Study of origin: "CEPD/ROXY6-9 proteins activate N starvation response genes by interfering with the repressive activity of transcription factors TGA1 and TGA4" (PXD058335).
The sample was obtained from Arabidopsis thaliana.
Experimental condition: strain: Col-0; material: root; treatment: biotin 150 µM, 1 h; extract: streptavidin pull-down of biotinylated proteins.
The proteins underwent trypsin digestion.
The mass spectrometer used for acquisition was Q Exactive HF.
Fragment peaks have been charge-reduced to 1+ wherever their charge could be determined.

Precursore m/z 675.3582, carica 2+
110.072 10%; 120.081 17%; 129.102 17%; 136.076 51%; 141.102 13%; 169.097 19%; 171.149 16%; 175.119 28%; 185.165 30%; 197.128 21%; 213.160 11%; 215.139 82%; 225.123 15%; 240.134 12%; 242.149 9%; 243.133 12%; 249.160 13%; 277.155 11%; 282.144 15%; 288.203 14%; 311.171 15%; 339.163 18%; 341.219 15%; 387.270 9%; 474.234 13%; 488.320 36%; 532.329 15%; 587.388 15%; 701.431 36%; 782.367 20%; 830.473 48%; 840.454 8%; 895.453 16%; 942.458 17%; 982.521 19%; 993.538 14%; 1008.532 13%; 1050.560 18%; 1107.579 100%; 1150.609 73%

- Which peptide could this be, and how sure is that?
  EIGGYENVTVLR, near certain, 99%

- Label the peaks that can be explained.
  175.119: y_1; 288.203: y_2; 387.270: y_3; 488.320: y_4; 587.388: y_5; 701.431: y_6; 830.473: y_7; 993.538: y_8; 1050.560: y_9; 1107.579: y_10; 243.133: b_2; 225.123: b_2-H2O; 282.144: b_3-H2O; 339.163: b_4-H2O; 215.139: a_2; 185.165: int VL-CO; 213.160: int VL; 136.076: imm Y

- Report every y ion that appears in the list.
  y1, y2, y3, y4, y5, y6, y7, y8, y9 and y10.